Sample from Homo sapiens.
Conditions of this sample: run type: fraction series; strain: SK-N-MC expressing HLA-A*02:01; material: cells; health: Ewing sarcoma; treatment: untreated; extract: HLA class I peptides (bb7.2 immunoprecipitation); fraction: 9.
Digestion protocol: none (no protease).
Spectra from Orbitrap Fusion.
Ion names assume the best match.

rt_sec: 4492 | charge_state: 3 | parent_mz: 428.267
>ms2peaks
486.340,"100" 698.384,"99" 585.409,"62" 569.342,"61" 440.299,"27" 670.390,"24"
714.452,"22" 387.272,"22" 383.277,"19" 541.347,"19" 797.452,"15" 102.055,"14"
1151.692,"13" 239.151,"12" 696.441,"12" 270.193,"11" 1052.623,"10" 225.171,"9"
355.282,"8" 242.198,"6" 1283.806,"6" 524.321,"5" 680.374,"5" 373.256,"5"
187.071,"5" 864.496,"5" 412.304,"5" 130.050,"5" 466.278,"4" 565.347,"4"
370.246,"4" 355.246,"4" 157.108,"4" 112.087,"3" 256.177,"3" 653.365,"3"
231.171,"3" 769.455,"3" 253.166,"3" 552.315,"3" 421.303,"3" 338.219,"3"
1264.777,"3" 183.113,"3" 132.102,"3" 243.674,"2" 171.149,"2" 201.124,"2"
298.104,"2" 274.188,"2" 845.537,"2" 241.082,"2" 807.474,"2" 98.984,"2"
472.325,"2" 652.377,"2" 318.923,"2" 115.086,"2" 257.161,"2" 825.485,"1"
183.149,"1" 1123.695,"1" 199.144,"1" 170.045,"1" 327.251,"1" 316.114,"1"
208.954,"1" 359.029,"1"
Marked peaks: y1 = 132.102 | y2 = 231.171 | y3 = 387.272 | y4 = 486.340 | y4++ = 243.674 | y5 = 585.409 | y6 = 714.452 | b2 = 270.193 | b3 = 383.277 | b4 = 440.299 | b5 = 569.342 | b6 = 698.384 | b7 = 797.452 | b9 = 1052.623 | b10 = 1151.692 | y3-NH3 = 370.246 | y6-H2O = 696.441 | y7-H2O = 825.485 | b2-NH3 = 253.166 | b5-NH3 = 552.315 | b6-H2O = 680.374 | a2 = 242.198 | a3 = 355.282 | a4 = 412.304 | a5 = 541.347 | a6 = 670.390 | a7 = 769.455 | a10 = 1123.695 | int(VV-CO) = 171.149 | int(GE) = 187.071 | int(VV) = 199.144 | int(VR) = 256.177 | int(GEE-H2O) = 298.104 | int(GEE) = 316.114 | int(VVR) = 355.246 | immonium E = 102.055 | immonium R-NH3 = 112.087
Peptide: RLLGEEVVRVL
Reliability: near certain, 99%
Elemental formula: C57H103N17O16
Calculated monoisotopic mass: 1281.7769 Da
Intensity explained: 86%
Cleavages seen: 9 of 10
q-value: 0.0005
Protein match: Telomere length regulation protein TEL2 homolog (TELO2, Q9Y4R8)
Location: 186-196
Organism: Homo sapiens
Residues whose order the peaks leave open: R1-L2